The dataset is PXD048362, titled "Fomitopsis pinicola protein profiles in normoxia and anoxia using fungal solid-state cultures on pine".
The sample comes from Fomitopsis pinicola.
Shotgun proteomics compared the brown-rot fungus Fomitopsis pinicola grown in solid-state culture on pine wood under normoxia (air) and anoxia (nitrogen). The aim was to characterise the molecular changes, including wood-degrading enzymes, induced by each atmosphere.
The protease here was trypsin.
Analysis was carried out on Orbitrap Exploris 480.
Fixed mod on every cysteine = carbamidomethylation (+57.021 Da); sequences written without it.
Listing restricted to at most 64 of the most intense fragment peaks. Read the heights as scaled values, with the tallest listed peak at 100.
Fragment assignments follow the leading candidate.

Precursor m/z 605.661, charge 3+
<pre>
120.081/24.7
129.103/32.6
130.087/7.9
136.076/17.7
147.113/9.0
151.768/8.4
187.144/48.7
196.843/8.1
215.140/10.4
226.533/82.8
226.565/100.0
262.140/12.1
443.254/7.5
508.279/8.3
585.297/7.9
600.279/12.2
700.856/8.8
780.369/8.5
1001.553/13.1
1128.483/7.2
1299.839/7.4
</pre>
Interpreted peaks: y1 at 147.113 | y2 at 262.140 | y4 at 508.279 | y9 at 1001.553 | y12(2+) at 700.856 | b2 at 215.140 | y1-18 at 129.103 | y1-17 at 130.087 | a2 at 187.144 | imm. F at 120.081
Top candidate: TLSLFHDPTPVVFVDK, probability 0.90
Chemical formula: C86H131N19O24 | Neutral mass: 1813.961 Da | Stretches of unproven order: T1-L2, S3-L4, F5-D7, P8-V12, F13-V14